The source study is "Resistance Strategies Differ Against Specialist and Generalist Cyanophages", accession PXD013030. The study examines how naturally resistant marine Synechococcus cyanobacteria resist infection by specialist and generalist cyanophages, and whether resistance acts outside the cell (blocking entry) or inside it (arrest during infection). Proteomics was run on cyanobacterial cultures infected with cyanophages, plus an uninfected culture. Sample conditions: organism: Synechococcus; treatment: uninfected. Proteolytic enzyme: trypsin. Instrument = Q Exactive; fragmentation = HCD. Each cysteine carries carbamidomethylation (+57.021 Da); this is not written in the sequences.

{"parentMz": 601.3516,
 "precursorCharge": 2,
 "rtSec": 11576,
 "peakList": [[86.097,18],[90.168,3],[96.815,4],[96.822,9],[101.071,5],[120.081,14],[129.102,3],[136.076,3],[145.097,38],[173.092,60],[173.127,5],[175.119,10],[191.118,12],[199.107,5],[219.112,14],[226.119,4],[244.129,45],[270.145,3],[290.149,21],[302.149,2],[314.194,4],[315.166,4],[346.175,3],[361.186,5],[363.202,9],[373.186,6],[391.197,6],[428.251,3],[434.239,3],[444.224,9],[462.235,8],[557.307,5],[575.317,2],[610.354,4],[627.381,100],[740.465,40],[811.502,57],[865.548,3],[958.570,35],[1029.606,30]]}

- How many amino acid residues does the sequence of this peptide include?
  It contains 11 residues.

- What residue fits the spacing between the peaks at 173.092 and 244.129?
  Spacing 71.037 -> alanine (A), residue mass 71.037.

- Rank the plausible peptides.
  TAAFALPLLER, probability 0.99

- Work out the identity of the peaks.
    86.097 imm L/I
  120.081 imm F
  145.097 a2
  173.092 b2
  175.119 y1
  191.118 int. AF-28
  219.112 int. AF
  226.119 b3-18
  244.129 b3
  290.149 int. AAF
  314.194 y5^2
  361.186 int. AAFA
  363.202 a4
  373.186 b4-18
  391.197 b4
  434.239 a5
  444.224 b5-18
  462.235 b5
  557.307 b6-18
  575.317 b6
  610.354 y5-17
  627.381 y5
  740.465 y6
  811.502 y7
  958.570 y8
  1029.606 y9

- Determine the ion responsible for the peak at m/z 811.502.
  The signal at m/z 811.502 corresponds to y7, namely the last 7 residues (ALPLLER), charge 1+.

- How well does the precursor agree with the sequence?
  The computed m/z is 601.3506; the error is therefore +1.7 ppm.

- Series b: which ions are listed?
  b2, b3, b4, b5 and b6.